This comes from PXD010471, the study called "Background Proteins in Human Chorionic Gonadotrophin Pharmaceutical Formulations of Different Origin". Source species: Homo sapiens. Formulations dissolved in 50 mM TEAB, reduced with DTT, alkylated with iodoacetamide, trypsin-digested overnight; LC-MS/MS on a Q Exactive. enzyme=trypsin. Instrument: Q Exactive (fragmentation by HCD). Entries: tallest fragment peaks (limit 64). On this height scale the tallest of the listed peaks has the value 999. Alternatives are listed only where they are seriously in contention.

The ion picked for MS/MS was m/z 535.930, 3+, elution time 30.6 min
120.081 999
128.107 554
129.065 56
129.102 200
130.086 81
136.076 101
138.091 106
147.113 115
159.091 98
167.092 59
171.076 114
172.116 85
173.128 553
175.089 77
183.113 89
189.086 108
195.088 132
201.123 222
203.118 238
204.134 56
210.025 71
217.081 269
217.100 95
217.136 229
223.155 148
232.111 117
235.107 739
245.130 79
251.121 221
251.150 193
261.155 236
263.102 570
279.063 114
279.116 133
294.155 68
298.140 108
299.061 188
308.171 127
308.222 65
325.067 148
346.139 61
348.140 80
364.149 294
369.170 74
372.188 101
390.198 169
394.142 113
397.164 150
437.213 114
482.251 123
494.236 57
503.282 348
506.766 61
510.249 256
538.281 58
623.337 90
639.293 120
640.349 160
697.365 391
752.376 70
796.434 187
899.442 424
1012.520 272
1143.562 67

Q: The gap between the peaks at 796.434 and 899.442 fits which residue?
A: The spacing of 103.008 matches cysteine (C), whose residue mass is 103.009.

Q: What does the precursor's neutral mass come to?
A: Take the m/z, subtract 1.00728, multiply what remains by 3, and you get 1604.768 Da.

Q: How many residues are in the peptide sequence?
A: Residue count: 15.

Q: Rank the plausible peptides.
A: VTDFMLCVGHLEGGK, probability 99%

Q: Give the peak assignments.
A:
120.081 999 imm. F
128.107 554 unknown
129.065 56 unknown
129.102 200 y1-H2O
130.086 81 y1-NH3
136.076 101 unknown
138.091 106 unknown
147.113 115 y1
159.091 98 unknown
167.092 59 unknown
171.076 114 unknown
172.116 85 unknown
173.128 553 a2
175.089 77 unknown
183.113 89 b2-H2O
189.086 108 unknown
195.088 132 unknown
201.123 222 b2
203.118 238 unknown
204.134 56 y2
210.025 71 unknown
217.081 269 unknown
217.100 95 unknown
217.136 229 unknown
223.155 148 unknown
232.111 117 unknown
235.107 739 unknown
245.130 79 unknown
251.121 221 unknown
251.150 193 unknown
261.155 236 y3
263.102 570 unknown
279.063 114 unknown
279.116 133 unknown
294.155 68 int(VGH)
298.140 108 b3-H2O
299.061 188 unknown
308.171 127 int(GHL)
308.222 65 unknown
325.067 148 unknown
346.139 61 int(TDF-H2O)
348.140 80 int(MLC)
364.149 294 int(TDF)
369.170 74 unknown
372.188 101 y4-H2O
390.198 169 y4
394.142 113 int(DFM)
397.164 150 int(CVGH)
437.213 114 int(GHLE)
482.251 123 unknown
494.236 57 unknown
503.282 348 y5
506.766 61 y10(2+)
510.249 256 unknown
538.281 58 unknown
623.337 90 unknown
639.293 120 unknown
640.349 160 unknown
697.365 391 y7
752.376 70 unknown
796.434 187 y8
899.442 424 y9
1012.520 272 y10
1143.562 67 y11

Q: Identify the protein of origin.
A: Kallikrein-1 (KLK1, P06870), residues 193 to 207.

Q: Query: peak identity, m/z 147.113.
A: Peak at m/z 147.113, assigned y1: the last residue (K), charge 1+.

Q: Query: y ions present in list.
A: y1, y2, y3, y4, y5, y7, y8, y9, y10 and y11.

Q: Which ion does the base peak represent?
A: m/z 120.081 corresponds to imm. F, i.e. the immonium ion of phenylalanine.